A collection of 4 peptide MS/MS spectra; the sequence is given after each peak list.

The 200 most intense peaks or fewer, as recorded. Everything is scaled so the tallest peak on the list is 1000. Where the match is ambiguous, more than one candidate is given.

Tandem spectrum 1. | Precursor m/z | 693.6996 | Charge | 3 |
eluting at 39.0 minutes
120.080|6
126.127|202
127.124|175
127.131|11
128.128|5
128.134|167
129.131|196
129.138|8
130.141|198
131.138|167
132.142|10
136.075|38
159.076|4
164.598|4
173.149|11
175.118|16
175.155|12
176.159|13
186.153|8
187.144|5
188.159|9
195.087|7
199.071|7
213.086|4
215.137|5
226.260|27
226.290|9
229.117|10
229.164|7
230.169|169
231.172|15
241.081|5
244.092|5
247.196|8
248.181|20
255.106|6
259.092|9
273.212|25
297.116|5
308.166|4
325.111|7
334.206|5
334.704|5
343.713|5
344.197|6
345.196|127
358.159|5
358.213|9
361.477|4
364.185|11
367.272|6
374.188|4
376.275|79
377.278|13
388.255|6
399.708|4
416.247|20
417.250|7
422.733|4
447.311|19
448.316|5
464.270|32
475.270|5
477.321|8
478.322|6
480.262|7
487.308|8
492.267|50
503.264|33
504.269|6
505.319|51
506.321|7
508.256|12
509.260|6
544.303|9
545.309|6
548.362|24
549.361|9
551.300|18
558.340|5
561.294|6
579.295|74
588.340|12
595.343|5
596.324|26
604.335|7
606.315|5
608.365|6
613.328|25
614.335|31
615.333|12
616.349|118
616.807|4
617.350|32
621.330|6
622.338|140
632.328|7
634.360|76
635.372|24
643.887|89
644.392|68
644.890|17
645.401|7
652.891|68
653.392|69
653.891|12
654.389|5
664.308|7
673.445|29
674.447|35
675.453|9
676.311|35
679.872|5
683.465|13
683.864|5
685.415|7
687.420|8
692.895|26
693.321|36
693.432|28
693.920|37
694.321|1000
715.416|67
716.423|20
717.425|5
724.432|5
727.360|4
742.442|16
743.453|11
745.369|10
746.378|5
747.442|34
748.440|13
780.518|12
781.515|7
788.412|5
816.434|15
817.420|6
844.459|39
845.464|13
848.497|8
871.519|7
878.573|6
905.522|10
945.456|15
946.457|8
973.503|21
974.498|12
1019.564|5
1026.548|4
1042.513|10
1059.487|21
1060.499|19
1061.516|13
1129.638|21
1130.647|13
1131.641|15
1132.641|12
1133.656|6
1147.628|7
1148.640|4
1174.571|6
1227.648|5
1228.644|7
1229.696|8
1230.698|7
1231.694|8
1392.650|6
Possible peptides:
1) (tmt)-DSALVEESNGTLEEK(tmt)	firm
Bonds covered: 13 of 14
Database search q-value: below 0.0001
Taxon: Homo sapiens
Precursor neutral mass: 2078.077 Da
Ion assignments:
376.275: y1+
505.319: y2+
634.360: y3+
747.442: y4+
848.497: y5+
1019.564: y7+
345.196: b1+
503.264: b3+
616.349: b4+
715.416: b5+
844.459: b6+
973.503: b7+
1174.571: b9+
487.308: y2-H2O+
1042.513: b8-H2O+
475.270: a3+
687.420: a5+
358.159: internal VEE
230.169: whole tag
126.127: reporter
127.124: reporter
127.131: reporter
128.128: reporter
128.134: reporter
129.131: reporter
129.138: reporter
130.141: reporter
131.138: reporter
132.142: reporter isotope
231.172: whole tag isotope
377.278: y1+ isotope
504.269: b3+ isotope
506.321: y2+ isotope
617.350: b4+ isotope
716.423: b5+ isotope
717.425: b5+ 2nd isotope
748.440: y4+ isotope
845.464: b6+ isotope
974.498: b7+ isotope

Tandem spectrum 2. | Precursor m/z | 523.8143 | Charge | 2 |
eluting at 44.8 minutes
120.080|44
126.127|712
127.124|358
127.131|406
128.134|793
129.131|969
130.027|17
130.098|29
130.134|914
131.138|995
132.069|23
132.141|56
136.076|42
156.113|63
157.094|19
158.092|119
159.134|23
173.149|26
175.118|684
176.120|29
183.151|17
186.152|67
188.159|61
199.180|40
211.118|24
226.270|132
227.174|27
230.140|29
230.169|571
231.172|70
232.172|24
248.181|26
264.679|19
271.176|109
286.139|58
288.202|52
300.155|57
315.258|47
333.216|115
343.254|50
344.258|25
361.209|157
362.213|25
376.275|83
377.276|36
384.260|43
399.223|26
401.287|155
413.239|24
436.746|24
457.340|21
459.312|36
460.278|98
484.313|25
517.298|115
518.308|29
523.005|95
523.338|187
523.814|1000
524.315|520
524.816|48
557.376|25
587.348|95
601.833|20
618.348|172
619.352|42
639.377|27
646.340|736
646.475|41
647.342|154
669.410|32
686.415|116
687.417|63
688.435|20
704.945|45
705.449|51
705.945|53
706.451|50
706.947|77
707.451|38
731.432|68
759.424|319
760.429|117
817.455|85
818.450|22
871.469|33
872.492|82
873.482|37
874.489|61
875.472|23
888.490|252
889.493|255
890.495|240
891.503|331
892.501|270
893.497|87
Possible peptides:
1) (tmt)-MVGELLR	firm
Bonds covered: 6 of 6
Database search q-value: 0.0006
Taxon: Homo sapiens
Precursor neutral mass: 1045.614 Da
Ion assignments:
175.118: y1+
288.202: y2+
401.287: y3+
587.348: y5+
686.415: y6+
361.209: b1+
460.278: b2+
517.298: b3+
646.340: b4+
759.424: b5+
158.092: y1-NH3+
271.176: y2-NH3+
384.260: y3-NH3+
333.216: a1+
618.348: a4+
731.432: a5+
523.814: prec++
199.180: internal LL-CO
227.174: internal LL
286.139: internal VGE
300.155: internal GEL
399.223: internal VGEL
413.239: internal GELL
230.169: whole tag
126.127: reporter
127.124: reporter
127.131: reporter
128.134: reporter
129.131: reporter
130.134: reporter
131.138: reporter
132.141: reporter isotope
176.120: y1+ isotope
231.172: whole tag isotope
362.213: b1+ isotope
524.315: prec++ isotope
524.816: prec++ 2nd isotope
619.352: a4+ isotope
647.342: b4+ isotope
687.417: y6+ isotope
760.429: b5+ isotope

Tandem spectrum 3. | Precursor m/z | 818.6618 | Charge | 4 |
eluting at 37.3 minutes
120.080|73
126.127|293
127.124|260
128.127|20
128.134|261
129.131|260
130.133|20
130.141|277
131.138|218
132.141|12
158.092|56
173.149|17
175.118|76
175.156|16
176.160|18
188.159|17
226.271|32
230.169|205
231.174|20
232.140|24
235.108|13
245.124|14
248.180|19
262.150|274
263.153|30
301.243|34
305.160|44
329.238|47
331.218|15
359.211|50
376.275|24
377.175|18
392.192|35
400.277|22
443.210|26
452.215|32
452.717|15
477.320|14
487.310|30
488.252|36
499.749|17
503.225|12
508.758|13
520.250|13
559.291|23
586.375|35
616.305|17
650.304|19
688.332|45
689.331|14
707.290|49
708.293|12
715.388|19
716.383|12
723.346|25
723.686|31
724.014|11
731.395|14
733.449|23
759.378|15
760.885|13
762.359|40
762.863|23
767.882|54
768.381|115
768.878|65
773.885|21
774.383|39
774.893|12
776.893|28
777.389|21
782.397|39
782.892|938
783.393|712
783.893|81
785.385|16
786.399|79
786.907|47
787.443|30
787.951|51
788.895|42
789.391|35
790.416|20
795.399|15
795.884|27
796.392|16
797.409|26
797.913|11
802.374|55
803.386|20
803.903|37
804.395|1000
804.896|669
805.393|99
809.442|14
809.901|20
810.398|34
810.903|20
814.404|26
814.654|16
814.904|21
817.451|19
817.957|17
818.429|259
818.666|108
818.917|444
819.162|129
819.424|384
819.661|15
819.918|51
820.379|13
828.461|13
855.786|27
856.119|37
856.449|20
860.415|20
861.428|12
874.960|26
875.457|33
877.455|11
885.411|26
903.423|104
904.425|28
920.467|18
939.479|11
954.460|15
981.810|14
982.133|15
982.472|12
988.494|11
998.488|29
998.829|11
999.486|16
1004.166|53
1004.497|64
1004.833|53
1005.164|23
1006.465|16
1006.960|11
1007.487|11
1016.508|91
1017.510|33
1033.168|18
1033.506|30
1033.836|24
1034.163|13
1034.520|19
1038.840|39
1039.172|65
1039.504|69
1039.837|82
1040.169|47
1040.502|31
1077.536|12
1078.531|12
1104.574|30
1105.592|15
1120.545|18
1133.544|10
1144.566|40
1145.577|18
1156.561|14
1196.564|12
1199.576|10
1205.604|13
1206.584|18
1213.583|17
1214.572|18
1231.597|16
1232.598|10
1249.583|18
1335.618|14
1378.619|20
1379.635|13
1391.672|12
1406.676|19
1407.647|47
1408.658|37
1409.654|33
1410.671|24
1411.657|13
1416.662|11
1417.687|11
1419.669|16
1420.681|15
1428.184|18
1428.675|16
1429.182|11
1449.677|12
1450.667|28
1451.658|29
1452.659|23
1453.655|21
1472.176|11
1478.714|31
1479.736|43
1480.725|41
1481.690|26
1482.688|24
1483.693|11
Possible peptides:
1) (tmt)-VASVFANADK(tmt)GDDEK(tmt)NTDNSEDSR	firm
Bonds covered: 13 of 23
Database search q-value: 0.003
Taxon: Homo sapiens
Precursor neutral mass: 3270.618 Da
Ion assignments:
175.118: y1+
262.150: y2+
377.175: y3+
707.290: y6+
762.359: y11++
723.346: y15+++
785.385: y17+++
1472.176: y23++
981.810: y23+++
329.238: b1+
400.277: b2+
487.310: b3+
586.375: b4+
733.449: b5+
1104.574: b9+
874.960: b13++
939.479: b14++
855.786: b18+++
1004.166: b22+++
1033.168: b23+++
158.092: y1-NH3+
245.124: y2-NH3+
1133.544: y16-NH3++
1428.184: y22-NH3++
301.243: a1+
814.404: prec-NH3++++
818.666: prec++++
120.080: immonium F
230.169: whole tag
126.127: reporter
127.124: reporter
128.127: reporter
128.134: reporter
129.131: reporter
130.133: reporter
130.141: reporter
131.138: reporter
132.141: reporter isotope
231.174: whole tag isotope
263.153: y2+ isotope
708.293: y6+ isotope
723.686: y15+++ isotope
724.014: y15+++ 2nd isotope
762.863: y11++ isotope
814.654: prec-NH3++++ isotope
814.904: prec-NH3++++ 2nd isotope
856.119: b18+++ isotope
856.449: b18+++ 2nd isotope
875.457: b13++ isotope
1004.497: b22+++ isotope
1004.833: b22+++ 2nd isotope
1005.164: b22+++ 3rd isotope
1033.506: b23+++ isotope
1033.836: b23+++ 2nd isotope
1034.163: b23+++ 3rd isotope
1428.675: y22-NH3++ isotope
1429.182: y22-NH3++ 2nd isotope

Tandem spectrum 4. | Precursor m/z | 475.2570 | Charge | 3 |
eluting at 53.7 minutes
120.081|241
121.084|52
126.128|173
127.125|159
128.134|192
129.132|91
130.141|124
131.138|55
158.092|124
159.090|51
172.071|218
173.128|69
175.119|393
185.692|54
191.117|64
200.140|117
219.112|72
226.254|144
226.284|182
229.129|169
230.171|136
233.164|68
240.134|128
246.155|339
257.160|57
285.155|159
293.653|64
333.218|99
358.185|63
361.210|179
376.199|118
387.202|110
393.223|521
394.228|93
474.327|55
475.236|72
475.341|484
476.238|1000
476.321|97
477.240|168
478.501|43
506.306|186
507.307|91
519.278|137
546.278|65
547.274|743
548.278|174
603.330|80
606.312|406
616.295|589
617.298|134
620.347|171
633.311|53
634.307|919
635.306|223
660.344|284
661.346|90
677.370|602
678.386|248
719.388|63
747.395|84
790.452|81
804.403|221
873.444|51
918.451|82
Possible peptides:
1) (tmt)-MDASLGNLFAR	firm
Bonds covered: 9 of 10
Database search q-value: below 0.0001
Taxon: Homo sapiens
Precursor neutral mass: 1422.749 Da
Ion assignments:
175.119: y1+
246.155: y2+
393.223: y3+
506.306: y4+
620.347: y5+
677.370: y6+
790.452: y7+
361.210: b1+
547.274: b3+
634.307: b4+
747.395: b5+
804.403: b6+
918.451: b7+
158.092: y1-NH3+
229.129: y2-NH3+
376.199: y3-NH3+
603.330: y5-NH3+
660.344: y6-NH3+
616.295: b4-H2O+
333.218: a1+
519.278: a3+
606.312: a4+
719.388: a5+
172.071: internal GN
191.117: internal FA-CO
219.112: internal FA
285.155: internal LGN
120.081: immonium F
230.171: whole tag
126.128: reporter
127.125: reporter
128.134: reporter
129.132: reporter
130.141: reporter
131.138: reporter
121.084: immonium F isotope
394.228: y3+ isotope
507.307: y4+ isotope
548.278: b3+ isotope
617.298: b4-H2O+ isotope
635.306: b4+ isotope
661.346: y6-NH3+ isotope

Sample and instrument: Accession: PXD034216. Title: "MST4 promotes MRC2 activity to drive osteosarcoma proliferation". In terms of species, the sample is from Homo sapiens. Sample conditions: strain: SaOS-2; material: osteosarcoma cells; tmt mix: MST4 overexpression and empty vector control, three replicates each. Peptides were produced with trypsin as the protease. Instrument: Orbitrap Fusion, HCD.